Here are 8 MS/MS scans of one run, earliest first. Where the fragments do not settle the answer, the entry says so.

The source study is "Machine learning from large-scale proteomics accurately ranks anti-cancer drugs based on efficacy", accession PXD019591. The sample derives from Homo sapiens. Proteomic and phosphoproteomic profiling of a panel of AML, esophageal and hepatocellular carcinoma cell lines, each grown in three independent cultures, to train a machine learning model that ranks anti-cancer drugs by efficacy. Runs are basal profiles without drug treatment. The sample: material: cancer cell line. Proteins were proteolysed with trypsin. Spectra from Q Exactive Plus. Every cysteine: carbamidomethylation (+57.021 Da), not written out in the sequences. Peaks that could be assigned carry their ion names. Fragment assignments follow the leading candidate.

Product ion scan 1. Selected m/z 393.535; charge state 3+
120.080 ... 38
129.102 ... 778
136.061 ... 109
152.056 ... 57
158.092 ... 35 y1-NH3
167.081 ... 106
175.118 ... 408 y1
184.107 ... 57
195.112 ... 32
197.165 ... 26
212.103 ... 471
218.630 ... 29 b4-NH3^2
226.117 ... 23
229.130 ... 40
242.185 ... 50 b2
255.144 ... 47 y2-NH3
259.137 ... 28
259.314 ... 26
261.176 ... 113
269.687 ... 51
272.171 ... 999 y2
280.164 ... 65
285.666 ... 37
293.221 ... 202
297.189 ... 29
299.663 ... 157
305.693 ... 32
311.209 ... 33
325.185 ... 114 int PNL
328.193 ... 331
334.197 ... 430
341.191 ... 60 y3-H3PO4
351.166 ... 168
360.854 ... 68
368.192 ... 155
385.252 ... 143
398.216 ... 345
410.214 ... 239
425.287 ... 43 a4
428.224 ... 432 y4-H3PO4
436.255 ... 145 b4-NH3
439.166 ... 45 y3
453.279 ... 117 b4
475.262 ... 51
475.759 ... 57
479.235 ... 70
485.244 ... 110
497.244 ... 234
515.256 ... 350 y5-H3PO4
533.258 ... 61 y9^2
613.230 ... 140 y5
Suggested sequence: IKPNLSSS(+79.97)PR, probability 0.95
Calculated monoisotopic mass: 1177.5856 Da | Explained intensity: 38% | Residues the ladder does not order: P3-N4

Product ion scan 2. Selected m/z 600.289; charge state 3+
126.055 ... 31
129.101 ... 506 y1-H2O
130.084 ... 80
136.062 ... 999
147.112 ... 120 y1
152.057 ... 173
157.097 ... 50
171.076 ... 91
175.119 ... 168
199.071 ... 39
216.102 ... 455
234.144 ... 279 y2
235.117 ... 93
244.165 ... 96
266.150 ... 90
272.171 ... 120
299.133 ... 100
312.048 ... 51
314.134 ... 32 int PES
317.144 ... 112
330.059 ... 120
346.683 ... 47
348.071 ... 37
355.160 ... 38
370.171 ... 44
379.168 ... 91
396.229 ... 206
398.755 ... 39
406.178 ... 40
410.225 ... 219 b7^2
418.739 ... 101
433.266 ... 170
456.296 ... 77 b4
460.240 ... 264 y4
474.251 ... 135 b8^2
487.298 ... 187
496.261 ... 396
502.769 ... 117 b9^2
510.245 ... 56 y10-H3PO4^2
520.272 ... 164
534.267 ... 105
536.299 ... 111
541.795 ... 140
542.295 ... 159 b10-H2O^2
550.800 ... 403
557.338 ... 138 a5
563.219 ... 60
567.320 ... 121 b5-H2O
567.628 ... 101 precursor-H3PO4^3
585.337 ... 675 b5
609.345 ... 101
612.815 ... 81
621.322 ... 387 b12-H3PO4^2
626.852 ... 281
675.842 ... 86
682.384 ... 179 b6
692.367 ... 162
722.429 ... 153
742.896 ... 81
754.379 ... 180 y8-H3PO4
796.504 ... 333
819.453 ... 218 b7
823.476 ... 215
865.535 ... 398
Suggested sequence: RVSLEPHQGPGT(+79.97)PESK, probability 0.99
Calculated monoisotopic mass: 1797.8411 Da | Explained intensity: 36% | Residues the ladder does not order: R1-L4, P10-T12, P13-E14

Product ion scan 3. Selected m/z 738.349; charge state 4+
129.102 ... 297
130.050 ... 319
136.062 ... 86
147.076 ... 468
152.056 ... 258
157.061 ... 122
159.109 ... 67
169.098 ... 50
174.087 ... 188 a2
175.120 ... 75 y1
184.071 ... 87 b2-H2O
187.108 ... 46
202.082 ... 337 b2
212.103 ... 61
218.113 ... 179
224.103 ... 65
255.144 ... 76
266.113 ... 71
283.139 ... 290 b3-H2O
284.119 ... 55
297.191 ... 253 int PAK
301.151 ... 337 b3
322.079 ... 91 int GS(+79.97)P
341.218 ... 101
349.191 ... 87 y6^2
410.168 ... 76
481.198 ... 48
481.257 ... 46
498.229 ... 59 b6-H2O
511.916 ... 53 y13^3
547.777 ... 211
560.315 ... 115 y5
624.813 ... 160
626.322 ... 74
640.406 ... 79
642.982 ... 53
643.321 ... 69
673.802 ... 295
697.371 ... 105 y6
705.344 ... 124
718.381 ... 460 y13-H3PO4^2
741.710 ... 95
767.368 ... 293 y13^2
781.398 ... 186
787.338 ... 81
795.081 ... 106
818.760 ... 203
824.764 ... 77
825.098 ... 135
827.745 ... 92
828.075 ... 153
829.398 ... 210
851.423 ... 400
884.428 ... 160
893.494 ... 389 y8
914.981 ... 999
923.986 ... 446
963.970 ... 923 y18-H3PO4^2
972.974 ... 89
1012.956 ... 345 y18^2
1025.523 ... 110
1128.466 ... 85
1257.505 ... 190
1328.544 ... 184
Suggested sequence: NSVAGSNPAKPGLGS(+79.97)PGRYS(+79.97)PVHGSQLR, probability 0.80; NSVAGS(+79.97)NPAKPGLGSPGRYS(+79.97)PVHGSQLR, probability 0.10

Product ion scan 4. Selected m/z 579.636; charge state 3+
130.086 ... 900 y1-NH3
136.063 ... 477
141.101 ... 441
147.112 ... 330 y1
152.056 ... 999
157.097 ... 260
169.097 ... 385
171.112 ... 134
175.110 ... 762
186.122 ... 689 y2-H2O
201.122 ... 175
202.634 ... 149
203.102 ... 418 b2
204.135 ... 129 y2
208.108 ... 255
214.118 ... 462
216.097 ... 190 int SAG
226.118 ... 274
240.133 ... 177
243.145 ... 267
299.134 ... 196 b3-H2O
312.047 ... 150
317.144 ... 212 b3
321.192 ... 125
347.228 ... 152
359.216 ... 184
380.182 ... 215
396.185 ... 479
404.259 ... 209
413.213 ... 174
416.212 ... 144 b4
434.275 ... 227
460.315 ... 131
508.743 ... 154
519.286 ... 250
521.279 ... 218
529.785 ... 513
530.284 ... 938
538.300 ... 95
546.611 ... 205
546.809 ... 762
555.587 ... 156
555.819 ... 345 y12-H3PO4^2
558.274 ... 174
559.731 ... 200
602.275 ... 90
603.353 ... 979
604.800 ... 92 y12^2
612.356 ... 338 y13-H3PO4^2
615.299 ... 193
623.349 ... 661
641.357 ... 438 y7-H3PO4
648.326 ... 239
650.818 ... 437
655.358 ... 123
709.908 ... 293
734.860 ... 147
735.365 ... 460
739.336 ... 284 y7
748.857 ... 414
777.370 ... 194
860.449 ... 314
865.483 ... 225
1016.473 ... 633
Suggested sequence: TTNVLGAVNKPLS(+79.97)SAGK, probability 0.55; TTNVLGAVNKPLSS(+79.97)AGK, probability 0.35

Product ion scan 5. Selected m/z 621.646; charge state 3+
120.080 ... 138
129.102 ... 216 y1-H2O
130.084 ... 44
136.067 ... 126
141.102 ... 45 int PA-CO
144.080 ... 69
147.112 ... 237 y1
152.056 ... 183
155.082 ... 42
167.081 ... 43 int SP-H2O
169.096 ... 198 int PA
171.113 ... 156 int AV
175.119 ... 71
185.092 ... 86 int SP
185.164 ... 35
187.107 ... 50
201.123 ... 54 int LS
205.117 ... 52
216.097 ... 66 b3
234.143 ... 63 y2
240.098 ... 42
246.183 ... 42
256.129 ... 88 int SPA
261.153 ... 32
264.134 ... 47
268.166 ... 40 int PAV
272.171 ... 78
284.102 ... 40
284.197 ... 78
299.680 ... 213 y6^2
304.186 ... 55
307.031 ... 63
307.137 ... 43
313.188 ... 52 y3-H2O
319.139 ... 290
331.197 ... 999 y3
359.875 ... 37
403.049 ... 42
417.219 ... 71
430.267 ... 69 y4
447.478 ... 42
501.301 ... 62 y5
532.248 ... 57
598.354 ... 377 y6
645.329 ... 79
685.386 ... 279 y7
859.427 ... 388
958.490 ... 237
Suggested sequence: GGTSQVGS(+79.97)PTLLSPAVPSK, probability 0.60; GGTSQVGSPT(+79.97)LLSPAVPSK, probability 0.15; GGTS(+79.97)QVGSPTLLSPAVPSK, probability 0.10

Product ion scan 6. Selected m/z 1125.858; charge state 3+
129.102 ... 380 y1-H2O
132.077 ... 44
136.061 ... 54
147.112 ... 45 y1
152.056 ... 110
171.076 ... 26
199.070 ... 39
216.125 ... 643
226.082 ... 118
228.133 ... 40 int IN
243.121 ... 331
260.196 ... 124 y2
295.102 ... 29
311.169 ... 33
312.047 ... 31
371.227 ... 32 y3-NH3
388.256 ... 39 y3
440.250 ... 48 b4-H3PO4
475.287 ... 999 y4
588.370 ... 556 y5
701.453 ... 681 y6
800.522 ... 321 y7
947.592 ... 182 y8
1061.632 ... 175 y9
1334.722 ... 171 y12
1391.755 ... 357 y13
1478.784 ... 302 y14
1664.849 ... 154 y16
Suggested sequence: LES(+79.97)KPSNGDSSSINQSADSGGTDNFVLISQLK, probability 0.35; LESKPSNGDS(+79.97)SSINQSADSGGTDNFVLISQLK, probability 0.10; LESKPSNGDSS(+79.97)SINQSADSGGTDNFVLISQLK, probability 0.10; LESKPSNGDSSS(+79.97)INQSADSGGTDNFVLISQLK, probability 0.10

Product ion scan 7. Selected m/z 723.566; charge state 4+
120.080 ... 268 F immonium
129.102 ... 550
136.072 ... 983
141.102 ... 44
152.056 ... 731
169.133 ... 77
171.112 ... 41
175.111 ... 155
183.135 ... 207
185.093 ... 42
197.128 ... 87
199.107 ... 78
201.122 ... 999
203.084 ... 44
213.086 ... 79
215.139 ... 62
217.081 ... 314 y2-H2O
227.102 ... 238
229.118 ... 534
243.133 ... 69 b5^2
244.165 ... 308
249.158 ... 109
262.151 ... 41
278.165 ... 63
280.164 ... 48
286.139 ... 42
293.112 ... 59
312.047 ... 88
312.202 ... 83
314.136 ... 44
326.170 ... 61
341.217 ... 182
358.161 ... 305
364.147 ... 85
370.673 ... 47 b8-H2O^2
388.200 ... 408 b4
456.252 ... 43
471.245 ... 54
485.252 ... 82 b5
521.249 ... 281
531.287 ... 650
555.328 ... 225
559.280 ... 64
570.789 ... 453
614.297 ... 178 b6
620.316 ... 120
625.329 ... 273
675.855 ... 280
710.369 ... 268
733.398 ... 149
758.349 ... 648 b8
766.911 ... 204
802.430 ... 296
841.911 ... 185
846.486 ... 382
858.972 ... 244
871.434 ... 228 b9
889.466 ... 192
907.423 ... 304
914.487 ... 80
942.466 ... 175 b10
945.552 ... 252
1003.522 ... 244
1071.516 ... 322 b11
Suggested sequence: KMGAPESGLAEY(+79.97)LFDKHTLGDSDNES, probability 0.50; KMGAPESGLAEYLFDKHTLGDS(+79.97)DNES, probability 0.25; KMGAPESGLAEYLFDKHT(+79.97)LGDSDNES, probability 0.10; KMGAPESGLAEYLFDKHTLGDSDNES(+79.97), probability 0.05

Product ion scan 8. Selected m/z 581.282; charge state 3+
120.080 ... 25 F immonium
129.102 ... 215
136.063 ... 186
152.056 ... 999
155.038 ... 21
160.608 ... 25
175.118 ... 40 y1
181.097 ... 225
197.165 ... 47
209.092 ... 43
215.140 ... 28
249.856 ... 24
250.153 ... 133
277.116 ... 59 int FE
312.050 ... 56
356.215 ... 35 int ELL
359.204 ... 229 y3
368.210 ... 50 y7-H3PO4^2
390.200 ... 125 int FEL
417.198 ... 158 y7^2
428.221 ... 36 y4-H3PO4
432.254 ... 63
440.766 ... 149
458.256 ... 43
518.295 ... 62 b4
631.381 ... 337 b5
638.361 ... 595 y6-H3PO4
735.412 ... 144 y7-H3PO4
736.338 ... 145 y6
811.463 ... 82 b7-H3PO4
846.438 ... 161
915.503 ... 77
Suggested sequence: KFELLPT(+79.97)PPLS(+79.97)PSR, probability 0.99
Calculated monoisotopic mass: 1740.8253 Da | Explained intensity: 46% | Residues the ladder does not order: K1-L4, P6-T7, P9-S11, P12-S13